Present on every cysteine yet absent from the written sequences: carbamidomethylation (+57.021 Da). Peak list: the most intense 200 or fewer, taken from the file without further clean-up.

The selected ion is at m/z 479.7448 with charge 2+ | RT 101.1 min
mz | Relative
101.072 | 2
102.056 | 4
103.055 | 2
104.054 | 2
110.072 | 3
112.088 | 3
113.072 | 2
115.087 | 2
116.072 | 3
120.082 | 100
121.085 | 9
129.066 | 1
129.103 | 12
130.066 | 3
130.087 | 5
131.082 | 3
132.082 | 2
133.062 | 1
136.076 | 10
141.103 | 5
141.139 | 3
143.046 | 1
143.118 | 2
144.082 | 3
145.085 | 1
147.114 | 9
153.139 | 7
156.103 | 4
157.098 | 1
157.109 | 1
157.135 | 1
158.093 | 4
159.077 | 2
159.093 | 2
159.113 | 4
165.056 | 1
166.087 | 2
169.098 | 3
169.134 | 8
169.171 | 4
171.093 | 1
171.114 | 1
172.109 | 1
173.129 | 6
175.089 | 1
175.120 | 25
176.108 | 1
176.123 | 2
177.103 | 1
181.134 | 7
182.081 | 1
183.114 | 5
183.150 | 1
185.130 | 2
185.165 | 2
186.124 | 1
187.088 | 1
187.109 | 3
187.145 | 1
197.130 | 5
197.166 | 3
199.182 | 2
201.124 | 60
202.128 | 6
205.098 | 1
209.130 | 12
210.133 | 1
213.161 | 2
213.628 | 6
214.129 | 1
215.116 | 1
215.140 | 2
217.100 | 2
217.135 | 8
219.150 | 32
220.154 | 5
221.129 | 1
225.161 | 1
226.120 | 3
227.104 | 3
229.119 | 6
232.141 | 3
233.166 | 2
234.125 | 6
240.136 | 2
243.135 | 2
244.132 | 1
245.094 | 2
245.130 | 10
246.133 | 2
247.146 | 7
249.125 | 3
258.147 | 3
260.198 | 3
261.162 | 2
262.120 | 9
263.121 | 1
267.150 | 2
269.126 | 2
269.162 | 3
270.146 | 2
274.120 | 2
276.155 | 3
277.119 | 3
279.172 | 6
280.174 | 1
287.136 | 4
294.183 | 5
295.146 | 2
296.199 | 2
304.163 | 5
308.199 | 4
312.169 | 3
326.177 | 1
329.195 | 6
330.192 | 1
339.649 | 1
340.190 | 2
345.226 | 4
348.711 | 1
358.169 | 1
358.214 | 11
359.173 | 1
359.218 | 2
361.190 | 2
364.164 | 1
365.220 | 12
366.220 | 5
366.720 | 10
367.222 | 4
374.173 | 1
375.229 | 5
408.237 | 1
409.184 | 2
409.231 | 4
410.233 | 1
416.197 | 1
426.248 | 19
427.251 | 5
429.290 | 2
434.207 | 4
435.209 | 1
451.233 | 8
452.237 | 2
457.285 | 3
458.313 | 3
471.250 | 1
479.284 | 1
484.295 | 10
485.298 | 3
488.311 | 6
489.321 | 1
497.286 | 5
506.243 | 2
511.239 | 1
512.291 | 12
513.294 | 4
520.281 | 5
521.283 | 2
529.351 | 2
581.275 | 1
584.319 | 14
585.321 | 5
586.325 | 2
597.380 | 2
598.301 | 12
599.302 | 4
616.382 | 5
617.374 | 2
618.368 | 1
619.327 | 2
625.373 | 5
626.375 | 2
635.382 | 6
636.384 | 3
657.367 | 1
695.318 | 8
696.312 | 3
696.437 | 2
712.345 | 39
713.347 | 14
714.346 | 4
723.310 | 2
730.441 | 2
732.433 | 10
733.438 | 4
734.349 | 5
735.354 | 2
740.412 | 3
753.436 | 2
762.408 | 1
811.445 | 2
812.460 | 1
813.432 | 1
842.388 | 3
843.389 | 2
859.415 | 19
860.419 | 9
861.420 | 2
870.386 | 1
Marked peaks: 175.120 = y1, 304.163 = y2, 451.233 = y3, 598.301 = y4, 712.345 = y5, 859.415 = y6, 247.146 = b2, 361.190 = b3, 157.109 = y1-H2O, 158.093 = y1-NH3, 287.136 = y2-NH3, 434.207 = y3-NH3, 581.275 = y4-NH3, 695.318 = y5-NH3, 842.388 = y6-NH3, 219.150 = a2, 102.056 = E immonium, 112.088 = R-NH3 immonium, 120.082 = F immonium, 121.085 = F immonium M+1, 176.123 = y1 M+1, 220.154 = a2 M+1, 435.209 = y3-NH3 M+1, 452.237 = y3 M+1, 599.302 = y4 M+1, 713.347 = y5 M+1, 714.346 = y5 M+2, 843.389 = y6-NH3 M+1, 860.419 = y6 M+1, 861.420 = y6 M+2
Best candidate: VFNFFER (prob. 99%)
Mods: none
Calculated mass: 957.4709 Da
Precursor error: +4.4 ppm
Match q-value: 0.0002
Source protein: FYVE-type domain-containing protein (CAALFM_C201680CA, A0A1D8PGH2)
Species: Candida albicans
Neutral mass: 957.475 Da
Order taken from the database: none

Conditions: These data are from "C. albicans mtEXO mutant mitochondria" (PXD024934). Sample from Candida albicans. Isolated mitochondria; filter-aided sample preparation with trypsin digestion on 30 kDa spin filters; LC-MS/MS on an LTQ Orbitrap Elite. Protease for the digest: trypsin. Instrument = LTQ Orbitrap Elite; fragmentation = HCD.